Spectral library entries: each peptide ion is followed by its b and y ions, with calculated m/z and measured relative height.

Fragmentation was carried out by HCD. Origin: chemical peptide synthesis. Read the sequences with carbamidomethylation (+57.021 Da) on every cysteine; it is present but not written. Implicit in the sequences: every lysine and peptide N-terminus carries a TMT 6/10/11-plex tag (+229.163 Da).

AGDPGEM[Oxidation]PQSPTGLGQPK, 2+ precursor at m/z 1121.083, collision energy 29
301.207, 40 <b1>
358.229, 30 <b2>
376.276, 30 <y1>
473.256, 999 <b3>
473.328, 519 <y2>
570.308, 10 <b4>
601.387, 40 <y3>
627.330, 20 <b5>
658.409, 140 <y4>
669.883, 10 <y11^2>
756.373, 140 <b6>
771.493, 20 <y5>
828.514, 70 <y6>
884.959, 50 <y15^2>
903.408, 120 <b7>
929.562, 10 <y7>
1026.615, 190 <y8>
1113.646, 100 <y9>
1128.519, 40 <b9>
1215.551, 60 <b10>
1338.758, 190 <y11>
1413.652, 10 <b12>
1485.793, 20 <y12>
1583.757, 20 <b14>
1768.910, 150 <y15>

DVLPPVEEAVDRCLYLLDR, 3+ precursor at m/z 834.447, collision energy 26
175.119, 999 <y1>
290.146, 60 <y2>
345.197, 300 <b1>
403.230, 40 <y3>
444.266, 350 <b2>
516.314, 50 <y4>
554.800, 849 <y8^2>
557.350, 869 <b3>
612.314, 20 <y9^2>
654.402, 60 <b4>
661.848, 10 <y10^2>
679.377, 60 <y5>
697.366, 350 <y11^2>
761.888, 240 <y12^2>
775.425, 60 <b12^2>
792.461, 50 <y6>
850.524, 80 <b6>
855.440, 50 <b13^2>
911.982, 110 <b14^2>
924.470, 50 <y15^2>
952.492, 80 <y7>
972.996, 490 <y16^2>
979.566, 100 <b7>
993.514, 150 <b15^2>
1029.538, 150 <y17^2>
1050.056, 120 <b16^2>
1079.072, 180 <y18^2>
1106.598, 50 <b17^2>
1108.609, 100 <b8>
1164.111, 460 <b18^2>
1179.646, 20 <b9>
1278.714, 10 <b10>
1393.741, 120 <b11>

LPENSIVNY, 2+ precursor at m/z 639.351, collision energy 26
182.081, 90 <y1>
296.124, 390 <y2>
343.254, 70 <b1>
395.193, 90 <y3>
569.350, 60 <b3>
683.393, 120 <b4>
770.425, 719 <b5>
883.509, 999 <b6>
982.577, 909 <b7>
1096.620, 90 <b8>

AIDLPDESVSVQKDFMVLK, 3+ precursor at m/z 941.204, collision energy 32
301.207, 200 <b1>
376.276, 400 <y1>
489.360, 200 <y2>
529.318, 999 <b3>
642.402, 400 <b4>
854.482, 200 <b6>
866.537, 200 <y5>
978.538, 400 <b14^2>
1090.605, 599 <y15^2>
1147.148, 400 <y16^2>